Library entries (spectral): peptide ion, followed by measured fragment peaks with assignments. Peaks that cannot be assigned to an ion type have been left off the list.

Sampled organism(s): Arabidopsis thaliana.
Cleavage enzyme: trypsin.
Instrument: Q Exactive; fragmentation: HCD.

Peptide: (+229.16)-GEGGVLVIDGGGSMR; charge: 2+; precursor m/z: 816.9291
peak 112.087 I=11 <Imm-R-NH3>
peak 158.092 I=12 <y1-NH3>
peak 175.118 I=56 <y1>
peak 230.169 I=70 <whole tag>
peak 287.191 I=11 <b1>
peak 289.133 I=10 <y2-NH3>
peak 388.237 I=16 <a2>
peak 416.232 I=18 <b2>
peak 530.276 I=20 <b4>
peak 564.253 I=100 <y6>
peak 601.345 I=15 <a5>
peak 629.343 I=33 <b5>
peak 742.425 I=36 <b6>
peak 841.493 I=20 <b7>
peak 842.495 I=21 <b7 isotope>
Assignment confidence: very high, 99%

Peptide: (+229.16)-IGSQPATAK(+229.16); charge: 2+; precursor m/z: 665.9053
peak 230.169 I=100 <whole tag>
peak 315.257 I=18 <a1>
peak 343.254 I=22 <b1>
peak 376.276 I=24 <y1>
peak 447.312 I=10 <y2>
peak 459.310 I=7 <a3>
peak 487.305 I=14 <b3>
peak 587.370 I=16 <a4>
peak 615.365 I=26 <b4>
peak 657.394 I=9 <prec-NH3++>
peak 716.448 I=54 <y5>
peak 931.543 I=7 <y7>
peak 988.559 I=16 <y8>
Assignment confidence: very high, 99%

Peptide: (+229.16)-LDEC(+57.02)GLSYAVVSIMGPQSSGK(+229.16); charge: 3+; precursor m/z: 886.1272
peak 136.075 I=100 <Imm-Y>
peak 226.116 I=15 <PQ internal>
peak 230.169 I=24 <whole tag>
peak 416.737 I=10 <y6++>
peak 433.295 I=32 <y2>
peak 520.326 I=32 <y3>
peak 607.357 I=47 <y4>
peak 747.353 I=15 <b4>
peak 804.372 I=36 <b5>
peak 832.468 I=53 <y6>
peak 889.489 I=89 <y7>
peak 917.456 I=32 <b6>
peak 986.477 I=66 <b7-H2O>
peak 1004.487 I=51 <b7>
peak 1020.530 I=44 <y8>
peak 1167.547 I=18 <b8>
peak 1168.567 I=10 <b8 isotope>
peak 1220.655 I=12 <y10>
peak 1238.586 I=52 <b9>
peak 1337.662 I=22 <b10>
peak 1505.736 I=14 <b12-H2O>
Assignment confidence: very high, 99%

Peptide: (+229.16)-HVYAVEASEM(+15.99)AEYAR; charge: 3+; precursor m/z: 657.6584
peak 136.077 I=57 <Imm-Y>
peak 175.120 I=81 <y1>
peak 229.124 I=20 <VE internal>
peak 230.172 I=66 <whole tag>
peak 315.186 I=67 <b3++>
peak 350.705 I=74 <b4++>
peak 367.232 I=55 <b1>
peak 409.224 I=27 <y3>
peak 466.299 I=53 <b2>
peak 609.302 I=33 <y5>
peak 629.360 I=47 <b3>
peak 692.348 I=20 <y6-CH4SO>
peak 700.394 I=100 <b4>
peak 701.406 I=23 <b4 isotope>
peak 799.475 I=29 <b5>
peak 908.422 I=26 <y8-CH4SO>
peak 979.448 I=22 <y9-CH4SO>
Assignment confidence: very high, 99%